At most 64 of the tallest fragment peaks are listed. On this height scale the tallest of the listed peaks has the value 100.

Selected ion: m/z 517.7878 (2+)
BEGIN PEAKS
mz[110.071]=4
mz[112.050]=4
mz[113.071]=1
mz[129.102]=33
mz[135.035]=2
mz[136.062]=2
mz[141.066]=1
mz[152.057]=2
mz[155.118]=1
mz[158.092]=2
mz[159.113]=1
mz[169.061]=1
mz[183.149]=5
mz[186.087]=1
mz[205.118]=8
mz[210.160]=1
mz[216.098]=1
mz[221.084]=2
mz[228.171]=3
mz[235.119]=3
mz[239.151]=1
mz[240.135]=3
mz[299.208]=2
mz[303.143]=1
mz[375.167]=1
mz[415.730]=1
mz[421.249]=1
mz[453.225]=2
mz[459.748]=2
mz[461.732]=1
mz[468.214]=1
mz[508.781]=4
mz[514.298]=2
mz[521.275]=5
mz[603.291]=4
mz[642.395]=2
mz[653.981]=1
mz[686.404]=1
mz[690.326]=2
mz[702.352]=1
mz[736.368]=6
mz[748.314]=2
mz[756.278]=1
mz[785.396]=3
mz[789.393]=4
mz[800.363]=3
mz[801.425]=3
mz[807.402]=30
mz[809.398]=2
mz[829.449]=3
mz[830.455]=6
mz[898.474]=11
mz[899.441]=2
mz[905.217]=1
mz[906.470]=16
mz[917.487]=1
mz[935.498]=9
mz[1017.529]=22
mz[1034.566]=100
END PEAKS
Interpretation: KVASQKGMSV - 99%
Modified residues: none | Precursor mass error: +2.0 ppm | Explained intensity: 56% | Backbone bonds with an ion: 7 of 9 | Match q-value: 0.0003 | Species: Homo sapiens | Neutral mass: 1033.561 Da | Stretches of unproven order: S4-Q5, G7-M8
Interpreted peaks: 205.118 -> y2 | 210.160 -> b2-18 | 228.171 -> b2 | 299.208 -> b3 | 375.167 -> y4-18 | 415.730 -> b8^2 | 508.781 -> precursor-18^2 | 514.298 -> b5 | 521.275 -> y5 | 642.395 -> b6 | 736.368 -> y7 | 789.393 -> y8-18 | 807.402 -> y8 | 830.455 -> b8 | 906.470 -> y9 | 917.487 -> b9 | 1034.566 -> precursor

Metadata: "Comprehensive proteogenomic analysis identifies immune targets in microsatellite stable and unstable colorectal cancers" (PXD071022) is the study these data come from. Species sampled: Homo sapiens. Frozen tumour tissue was homogenised and lysed in CHAPS. MHC I complexes were immunoprecipitated with W6/32, eluted with acid and peptides desalted on C18 stage tips. Runs used a nanoLC Aurora 25 cm C18 column with a 106 min gradient on an Orbitrap Ascend in DDA mode. Sample conditions: material: primary tumor tissue (rectum); clinical group: rectum adenocarcinoma; extract: HLA class I peptides (W6/32 immunoprecipitation). No protease digestion was performed before the peptides were measured. The experiment used Orbitrap Ascend as its mass spectrometer.